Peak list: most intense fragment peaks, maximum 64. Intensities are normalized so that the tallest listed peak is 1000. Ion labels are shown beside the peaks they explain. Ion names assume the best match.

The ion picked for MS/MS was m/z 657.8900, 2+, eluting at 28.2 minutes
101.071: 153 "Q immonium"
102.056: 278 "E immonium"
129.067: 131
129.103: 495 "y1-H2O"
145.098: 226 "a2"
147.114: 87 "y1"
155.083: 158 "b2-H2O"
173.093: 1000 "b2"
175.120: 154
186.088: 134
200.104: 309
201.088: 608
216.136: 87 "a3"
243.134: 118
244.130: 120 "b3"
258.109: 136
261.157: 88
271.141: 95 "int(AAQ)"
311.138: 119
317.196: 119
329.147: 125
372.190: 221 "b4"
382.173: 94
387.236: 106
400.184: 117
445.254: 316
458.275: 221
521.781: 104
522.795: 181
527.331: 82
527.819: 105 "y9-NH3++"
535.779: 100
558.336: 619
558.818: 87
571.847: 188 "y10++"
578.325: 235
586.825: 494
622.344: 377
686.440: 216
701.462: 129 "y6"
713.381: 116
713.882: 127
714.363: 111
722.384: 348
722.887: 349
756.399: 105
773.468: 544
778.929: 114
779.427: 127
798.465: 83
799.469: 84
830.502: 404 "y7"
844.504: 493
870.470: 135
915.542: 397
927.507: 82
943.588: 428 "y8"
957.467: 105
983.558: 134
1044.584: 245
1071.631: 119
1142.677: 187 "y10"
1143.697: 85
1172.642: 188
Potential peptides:
1) TAAQIEEIAKLK (confident)
Elemental formula: C58H103N15O19
Matched intensity: 31%
Cleavages seen: 6 of 11
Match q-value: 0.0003
Protein: Large ribosomal subunit protein uL11 (rplK, A0A4P6HJY7)
Protein positions: 101-112
Order not fixed by the main ion series: T1-A2, E7-L11

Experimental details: Sample details: material: cells; genotype: wild type; treatment: electron donor: ethanol; dose: 20 mM; medium: sulfate basal medium with cobalt and vitamin B12; time: mid-exponential phase. Peptides were generated by digestion with trypsin. Fragmentation: HCD; instrument: Orbitrap Exploris 480.